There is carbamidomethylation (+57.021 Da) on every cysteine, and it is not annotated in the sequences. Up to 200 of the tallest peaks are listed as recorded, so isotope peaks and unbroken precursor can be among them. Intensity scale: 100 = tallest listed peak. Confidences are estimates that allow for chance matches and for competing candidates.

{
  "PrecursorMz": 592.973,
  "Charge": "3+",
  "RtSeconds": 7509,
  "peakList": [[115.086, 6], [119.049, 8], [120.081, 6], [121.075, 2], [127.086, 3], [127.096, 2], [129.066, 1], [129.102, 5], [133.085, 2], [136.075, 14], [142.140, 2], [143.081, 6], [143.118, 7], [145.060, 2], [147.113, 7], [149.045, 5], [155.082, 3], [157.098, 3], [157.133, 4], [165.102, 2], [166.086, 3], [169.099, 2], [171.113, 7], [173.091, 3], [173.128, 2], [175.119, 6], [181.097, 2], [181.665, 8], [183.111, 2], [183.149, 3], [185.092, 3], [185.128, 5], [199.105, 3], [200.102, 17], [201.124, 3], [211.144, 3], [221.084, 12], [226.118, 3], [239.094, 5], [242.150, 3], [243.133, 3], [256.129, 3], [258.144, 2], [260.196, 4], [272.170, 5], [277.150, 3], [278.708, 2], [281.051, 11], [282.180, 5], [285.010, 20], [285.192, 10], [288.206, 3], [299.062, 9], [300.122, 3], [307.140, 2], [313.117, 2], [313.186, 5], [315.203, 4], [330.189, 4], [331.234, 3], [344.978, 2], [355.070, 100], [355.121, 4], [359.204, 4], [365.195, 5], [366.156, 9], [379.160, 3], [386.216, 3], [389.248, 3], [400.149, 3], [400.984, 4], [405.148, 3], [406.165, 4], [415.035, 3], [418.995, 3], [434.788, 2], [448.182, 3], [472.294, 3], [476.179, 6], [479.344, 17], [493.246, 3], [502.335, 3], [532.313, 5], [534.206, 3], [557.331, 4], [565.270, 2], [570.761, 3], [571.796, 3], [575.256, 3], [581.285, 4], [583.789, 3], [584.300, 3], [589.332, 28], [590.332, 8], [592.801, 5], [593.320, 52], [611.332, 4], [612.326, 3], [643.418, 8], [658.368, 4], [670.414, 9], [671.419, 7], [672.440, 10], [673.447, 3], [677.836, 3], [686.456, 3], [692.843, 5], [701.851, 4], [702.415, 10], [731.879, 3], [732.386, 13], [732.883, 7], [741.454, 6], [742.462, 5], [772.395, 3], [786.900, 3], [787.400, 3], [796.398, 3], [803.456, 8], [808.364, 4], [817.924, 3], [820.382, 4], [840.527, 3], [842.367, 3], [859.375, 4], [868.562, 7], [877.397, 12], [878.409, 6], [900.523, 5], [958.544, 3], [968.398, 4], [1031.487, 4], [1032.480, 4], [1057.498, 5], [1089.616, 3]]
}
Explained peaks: 147.113 [y1+]; 260.196 [y2+]; 331.234 [y3+]; 532.313 [y5+]; 589.332 [y6+]; 702.415 [y7+]; 803.456 [y8+]; 900.523 [y9+]; 817.924 [y17++]; 143.081 [b2+]; 200.102 [b3+]; 313.186 [b4+]; 820.382 [b9+]; 877.397 [b10+]; 129.102 [y1-H2O+]; 258.144 [y5-NH3++]; 859.375 [b10-H2O+]; 1057.498 [b12-H2O+]; 115.086 [a2+]; 285.192 [a4+]; 242.150 [int AGL]; 256.129 [int PSA]; 590.332 [y6+ iso1]
Candidates, best first: {"AAGLPSAIDGPTIGSNALK and an aluminium ion in place of three protons (+23.958 Da), position not fixed by the fragments": 0.90}
Species: Mycobacterium tuberculosis
Precursor neutral mass: 1775.897 Da

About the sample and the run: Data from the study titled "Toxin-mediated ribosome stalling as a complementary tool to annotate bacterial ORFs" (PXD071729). This one is from Mycobacterium tuberculosis H37Rv. Proteolytic enzyme: trypsin. Data acquired on Orbitrap Eclipse.